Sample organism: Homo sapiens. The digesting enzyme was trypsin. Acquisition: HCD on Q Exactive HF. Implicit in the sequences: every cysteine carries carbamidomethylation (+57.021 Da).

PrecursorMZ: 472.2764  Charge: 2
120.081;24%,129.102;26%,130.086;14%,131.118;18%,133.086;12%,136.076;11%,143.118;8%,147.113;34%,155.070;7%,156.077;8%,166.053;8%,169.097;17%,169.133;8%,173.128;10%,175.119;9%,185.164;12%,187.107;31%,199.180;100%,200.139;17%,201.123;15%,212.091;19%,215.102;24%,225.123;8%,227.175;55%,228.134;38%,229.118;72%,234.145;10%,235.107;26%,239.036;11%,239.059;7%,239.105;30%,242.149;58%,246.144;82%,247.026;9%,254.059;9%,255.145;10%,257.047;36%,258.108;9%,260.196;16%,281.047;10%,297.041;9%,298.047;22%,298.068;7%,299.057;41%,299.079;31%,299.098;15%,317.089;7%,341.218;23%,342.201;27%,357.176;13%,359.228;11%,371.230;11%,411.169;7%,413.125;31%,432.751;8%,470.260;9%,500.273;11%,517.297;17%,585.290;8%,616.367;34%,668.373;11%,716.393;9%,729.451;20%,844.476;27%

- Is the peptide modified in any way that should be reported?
  The answer is no.

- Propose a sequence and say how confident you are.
  VDIVQELK
Assignment confidence: 0.99
Not ruled out: nothing close

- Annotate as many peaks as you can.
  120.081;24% none,129.102;26% y1-H2O+,130.086;14% y1-NH3+,131.118;18% none,133.086;12% none,136.076;11% none,143.118;8% none,147.113;34% y1+,155.070;7% none,156.077;8% none,166.053;8% none,169.097;17% none,169.133;8% none,173.128;10% none,175.119;9% none,185.164;12% none,187.107;31% a2+,199.180;100% none,200.139;17% none,201.123;15% none,212.091;19% none,215.102;24% b2+,225.123;8% none,227.175;55% none,228.134;38% none,229.118;72% none,234.145;10% none,235.107;26% none,239.036;11% none,239.059;7% none,239.105;30% none,242.149;58% none,246.144;82% none,247.026;9% none,254.059;9% none,255.145;10% none,257.047;36% none,258.108;9% none,260.196;16% y2+,281.047;10% none,297.041;9% none,298.047;22% none,298.068;7% none,299.057;41% none,299.079;31% none,299.098;15% none,317.089;7% none,341.218;23% none,342.201;27% none,357.176;13% none,359.228;11% none,371.230;11% y3-H2O+,411.169;7% none,413.125;31% none,432.751;8% none,470.260;9% none,500.273;11% y4-NH3+,517.297;17% y4+,585.290;8% none,616.367;34% y5+,668.373;11% none,716.393;9% none,729.451;20% y6+,844.476;27% y7+

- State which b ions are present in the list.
  b2.

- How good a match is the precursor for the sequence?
  Referenced to the computed m/z of 472.2766, the error is -0.4 ppm.

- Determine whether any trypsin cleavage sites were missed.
  Count: 0.

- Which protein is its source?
  Pyridoxal kinase (PDXK, O00764), residues 95 to 102.